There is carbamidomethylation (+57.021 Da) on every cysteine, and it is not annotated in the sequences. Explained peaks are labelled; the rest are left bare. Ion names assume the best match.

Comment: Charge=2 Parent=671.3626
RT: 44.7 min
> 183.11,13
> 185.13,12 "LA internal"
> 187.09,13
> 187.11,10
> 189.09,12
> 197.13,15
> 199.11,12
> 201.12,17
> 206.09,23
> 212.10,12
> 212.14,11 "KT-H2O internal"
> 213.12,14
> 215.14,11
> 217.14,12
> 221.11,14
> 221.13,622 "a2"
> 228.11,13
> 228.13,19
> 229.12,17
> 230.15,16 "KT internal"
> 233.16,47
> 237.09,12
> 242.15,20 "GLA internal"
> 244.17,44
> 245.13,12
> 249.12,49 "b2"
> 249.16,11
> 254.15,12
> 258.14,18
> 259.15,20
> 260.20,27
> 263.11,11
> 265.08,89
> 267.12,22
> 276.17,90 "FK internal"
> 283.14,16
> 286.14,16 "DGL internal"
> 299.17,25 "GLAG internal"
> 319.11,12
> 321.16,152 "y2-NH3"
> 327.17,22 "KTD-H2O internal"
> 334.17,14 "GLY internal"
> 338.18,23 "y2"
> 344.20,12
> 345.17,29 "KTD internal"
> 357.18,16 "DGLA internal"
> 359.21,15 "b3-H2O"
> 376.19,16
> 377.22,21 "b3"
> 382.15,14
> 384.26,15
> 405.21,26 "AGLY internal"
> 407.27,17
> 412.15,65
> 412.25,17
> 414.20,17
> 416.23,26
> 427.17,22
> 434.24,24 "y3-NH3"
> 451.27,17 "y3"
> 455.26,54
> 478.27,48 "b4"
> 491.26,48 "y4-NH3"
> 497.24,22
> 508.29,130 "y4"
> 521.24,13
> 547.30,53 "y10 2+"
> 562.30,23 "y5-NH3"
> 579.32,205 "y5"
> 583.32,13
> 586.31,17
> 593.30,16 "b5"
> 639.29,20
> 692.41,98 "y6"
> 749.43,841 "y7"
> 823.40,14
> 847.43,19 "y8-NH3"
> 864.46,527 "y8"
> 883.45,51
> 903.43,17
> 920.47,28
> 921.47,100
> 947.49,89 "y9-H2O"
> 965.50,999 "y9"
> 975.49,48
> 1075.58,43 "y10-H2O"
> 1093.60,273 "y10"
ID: TFKTDGLAGLYR
Match probability: 0.99
Calculated mass: 1340.7089 Da
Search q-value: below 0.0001
Measured neutral mass: 1340.711 Da
Order taken from the database: T1-F2, Y11-R12

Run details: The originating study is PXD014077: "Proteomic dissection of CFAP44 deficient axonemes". The biological material was derived from Leishmania mexicana MHOM/GT/2001/U1103. Sample conditions: strain: MHOM/GT/2001/U1103 Cas9 T7; material: flagellar skeletons (axonemes) of promastigotes; genotype: parental (Cas9 T7); extract: detergent- and salt-insoluble flagellar skeleton fraction. The peptides result from digestion with trypsin. Instrument = Q Exactive; fragmentation = HCD.